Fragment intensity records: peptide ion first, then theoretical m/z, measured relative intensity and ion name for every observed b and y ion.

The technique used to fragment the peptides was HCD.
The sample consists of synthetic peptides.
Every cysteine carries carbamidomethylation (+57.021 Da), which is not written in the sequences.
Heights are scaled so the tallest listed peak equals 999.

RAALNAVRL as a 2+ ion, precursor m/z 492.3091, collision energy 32
132.102	210	y1
228.146	30	b2
263.658	60	b5^2
288.203	90	y2
299.183	250	b3
348.711	50	b7^2
387.271	50	y3
412.267	140	b4
426.762	909	b8^2
458.309	100	y4
526.310	450	b5
572.352	190	y5
597.347	999	b6
685.436	130	y6
696.415	619	b7
756.473	380	y7
827.510	559	y8

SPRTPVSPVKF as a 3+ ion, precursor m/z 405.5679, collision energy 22
166.086	50	y1
185.092	30	b2
197.128	30	y3^2
221.624	30	b4^2
245.655	390	y4^2
270.150	559	b5^2
289.171	320	y5^2
294.181	210	y2
319.685	310	b6^2
341.193	40	b3
363.201	370	b7^2
387.231	30	y7^2
393.250	70	y3
411.727	20	b8^2
442.241	200	b4
490.302	729	y4
515.806	40	y9^2
564.332	70	y10^2
577.334	999	y5
638.362	420	b6
676.403	40	y6
725.394	150	b7
921.515	20	b9

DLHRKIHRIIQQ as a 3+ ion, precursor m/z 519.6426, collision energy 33
147.076	393	y1
229.118	71	b2
275.135	48	y2
325.690	167	b5^2
366.177	71	b3
382.232	238	b6^2
397.735	48	y6^2
450.762	107	b7^2
522.278	36	b4
528.812	297	b8^2
585.354	226	b9^2
596.375	107	y9^2
641.896	595	b10^2
657.404	131	y5
664.905	416	y10^2
705.926	999	b11^2
763.457	24	b6
794.463	119	y6
907.547	12	y7

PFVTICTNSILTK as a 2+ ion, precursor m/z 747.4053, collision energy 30
147.113	50	y1
245.128	999	b2
248.160	120	y2
338.205	10	y6^2
344.197	350	b3
361.245	110	y3
445.245	190	b4
468.745	10	y8^2
474.329	40	y4
525.287	10	y9^2
558.329	40	b5
561.361	40	y5
675.404	50	y6
718.359	20	b6
776.451	120	y7
936.482	440	y8
1020.482	20	b9
1049.566	210	y9
1150.614	490	y10
1249.682	270	y11
1396.750	50	y12

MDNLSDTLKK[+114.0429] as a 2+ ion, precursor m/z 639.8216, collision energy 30
247.075	270	b2
261.156	160	y1
361.118	629	b3
389.251	280	y2
459.766	30	y7^2
474.202	90	b4
502.335	110	y3
516.788	20	y8^2
561.234	20	b5
574.301	30	y9^2
603.382	180	y4
718.409	280	y5
777.308	10	b7
805.441	999	y6
918.525	220	y7
1032.568	150	y8
1147.595	110	y9

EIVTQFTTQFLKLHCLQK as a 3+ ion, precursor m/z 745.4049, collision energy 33
147.113	218	y1
243.134	794	b2
275.171	166	y2
342.202	141	b3
388.255	115	y3
548.286	295	y4
593.842	64	y9^2
657.871	128	y10^2
685.345	410	y5
708.395	218	y11^2
758.919	538	y12^2
798.429	333	y6
832.453	960	y13^2
896.482	320	y14^2
926.524	282	y7
947.006	999	y15^2
996.540	371	y16^2
1039.608	269	y8
1186.677	269	y9
1314.735	77	y10
1415.783	115	y11
1516.830	154	y12
1663.899	77	y13

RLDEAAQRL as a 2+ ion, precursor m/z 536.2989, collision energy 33
385.219	999	b3
470.752	749	b8^2
514.262	500	b4
558.336	500	y5
585.299	500	b5
656.336	749	b6
687.378	999	y6
784.395	500	b7
802.405	500	y7
915.489	250	y8